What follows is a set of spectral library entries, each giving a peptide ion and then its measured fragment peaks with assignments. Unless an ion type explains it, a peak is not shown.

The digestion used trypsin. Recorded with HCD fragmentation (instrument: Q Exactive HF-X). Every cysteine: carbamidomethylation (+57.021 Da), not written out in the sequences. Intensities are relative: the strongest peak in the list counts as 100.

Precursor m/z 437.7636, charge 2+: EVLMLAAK
<peaks>
102.057=22% <a1>
104.055=42% <imm. M>
129.104=34% <y1-H2O>
130.088=15% <y1-NH3>
147.115=40% <y1>
157.136=8% <internal-LA-CO>
185.131=9% <internal-LA>
185.167=18% <internal-VL-CO>
200.142=9% <y2-H2O>
201.126=93% <a2>
211.111=17% <b2-H2O>
213.163=6% <internal-VL>
217.140=46% <internal-LM-CO>
218.153=49% <y2>
229.122=20% <b2>
245.135=31% <internal-LM>
289.191=67% <y3>
316.174=20% <internal-MLA>
323.707=6% <y6 2+>
324.196=43% <b3-H2O>
358.220=11% <internal-LML>
402.277=100% <y4>
429.261=7% <internal-LMLA>
455.238=6% <b4-H2O>
533.319=90% <y5>
646.405=72% <y6>
</peaks>
Match confidence: 0.99

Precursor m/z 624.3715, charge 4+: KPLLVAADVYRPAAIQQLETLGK
<peaks>
101.073=29% <imm. Q>
102.057=30% <imm. E>
129.105=11% <y1-H2O>
204.137=22% <y2>
317.223=11% <y3>
418.272=18% <y4>
452.328=12% <b4>
529.303=8% <y5-H2O>
547.317=30% <y5>
551.399=15% <b5>
613.876=8% <b11 2+>
622.441=12% <b6>
660.404=29% <y6>
697.922=10% <b13 2+>
698.428=10% <b13 2+ 13C>
724.932=8% <b14-NH3 2+>
733.440=100% <b14 2+>
771.440=17% <y7-NH3>
788.463=28% <y7>
789.982=48% <b15 2+>
808.501=8% <b8>
854.015=14% <b16 2+>
899.500=15% <y8-NH3>
918.038=8% <b17 2+>
918.537=10% <b17 2+ 13C>
</peaks>
Match confidence: 0.90

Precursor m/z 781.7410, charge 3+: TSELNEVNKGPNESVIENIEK
<peaks>
102.057=31% <imm. E>
129.104=46% <y1-H2O>
147.115=37% <y1>
161.094=37% <a2>
171.079=47% <b2-H2O>
189.090=58% <b2>
258.148=46% <y2-H2O>
276.160=28% <y2>
300.123=93% <b3-H2O>
318.134=84% <b3>
357.182=22% <internal-ELN>
503.290=25% <y4>
632.334=28% <y5>
728.898=22% <y13 2+>
745.420=55% <y6>
785.918=62% <y14 2+>
835.452=57% <y15 2+>
844.490=24% <y7>
899.978=43% <y16 2+>
931.524=38% <y8>
948.483=23% <y17-NH3 2+>
956.997=100% <y17 2+>
1013.540=55% <y18 2+>
1328.684=48% <y12>
</peaks>
Match confidence: 0.99